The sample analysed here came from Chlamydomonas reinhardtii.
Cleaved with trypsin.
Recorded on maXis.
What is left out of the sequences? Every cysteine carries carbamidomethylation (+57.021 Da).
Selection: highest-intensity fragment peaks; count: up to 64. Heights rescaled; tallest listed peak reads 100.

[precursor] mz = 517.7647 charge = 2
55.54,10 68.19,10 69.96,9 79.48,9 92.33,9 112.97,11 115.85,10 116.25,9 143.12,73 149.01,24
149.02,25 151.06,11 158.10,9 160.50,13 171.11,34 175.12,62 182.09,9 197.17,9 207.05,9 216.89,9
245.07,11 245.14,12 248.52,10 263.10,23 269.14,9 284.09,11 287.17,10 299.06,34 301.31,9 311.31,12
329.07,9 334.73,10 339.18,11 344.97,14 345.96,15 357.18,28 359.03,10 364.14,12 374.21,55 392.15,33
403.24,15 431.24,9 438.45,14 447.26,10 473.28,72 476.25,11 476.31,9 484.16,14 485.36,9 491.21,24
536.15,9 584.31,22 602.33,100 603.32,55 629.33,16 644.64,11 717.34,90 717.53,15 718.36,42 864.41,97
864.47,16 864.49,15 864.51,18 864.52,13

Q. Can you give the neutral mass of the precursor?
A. With 1.00728 as the proton mass, (m/z − 1.00728) × 2 = 1033.515 Da.

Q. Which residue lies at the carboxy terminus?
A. Arginine, R.

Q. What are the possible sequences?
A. AVFDEVQAR
Confidence in the match: very high
Alternatives: none close

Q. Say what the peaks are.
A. 143.12 a2 | 158.10 y1-NH3 | 171.11 b2 | 175.12 y1 | 245.07 internal DE | 263.10 internal FD | 357.18 y3-NH3 | 374.21 y3 | 473.28 y4 | 491.21 internal VFDE | 584.31 y5-H2O | 602.33 y5 | 717.34 y6 | 864.41 y7

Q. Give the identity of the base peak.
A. The annotation at m/z 602.33 is y5, which stands for the last 5 residues (EVQAR), charge 1+.

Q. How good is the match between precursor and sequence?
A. That is an error of -4.3 ppm, since the calculated m/z is 517.7669.